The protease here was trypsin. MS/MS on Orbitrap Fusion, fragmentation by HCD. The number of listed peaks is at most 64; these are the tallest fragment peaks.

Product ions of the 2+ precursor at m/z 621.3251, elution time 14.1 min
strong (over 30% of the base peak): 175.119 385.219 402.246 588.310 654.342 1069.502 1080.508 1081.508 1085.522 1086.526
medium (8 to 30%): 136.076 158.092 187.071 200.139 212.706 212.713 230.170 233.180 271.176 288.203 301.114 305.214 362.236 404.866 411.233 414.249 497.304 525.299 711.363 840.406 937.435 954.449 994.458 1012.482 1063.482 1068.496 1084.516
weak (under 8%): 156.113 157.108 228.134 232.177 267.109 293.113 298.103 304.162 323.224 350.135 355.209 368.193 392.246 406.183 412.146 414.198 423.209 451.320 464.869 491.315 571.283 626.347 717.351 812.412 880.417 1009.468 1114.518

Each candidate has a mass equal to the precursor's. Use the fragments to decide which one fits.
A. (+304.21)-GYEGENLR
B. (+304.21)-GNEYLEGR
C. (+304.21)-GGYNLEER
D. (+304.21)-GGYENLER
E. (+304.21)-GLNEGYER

A fits best.

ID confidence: 99%
Identified fragments:
ion	m/z
immonium Y	136.076
y1-H2O	157.108
y1-NH3	158.092
y1	175.119
int EG	187.071
int NL-CO	200.139
int NL	228.134
y2-NH3	271.176
y2	288.203
int YE	293.113
int GEN	301.114
intact tag	305.214
int YEG	350.135
b1	362.236
y3-NH3	385.219
y3	402.246
int GENL	414.198
a2	497.304
b2	525.299
y5-NH3	571.283
y5	588.310
a3	626.347
b3	654.342
b4	711.363
y6	717.351
a5	812.412
b5	840.406
y7	880.417
b6	954.449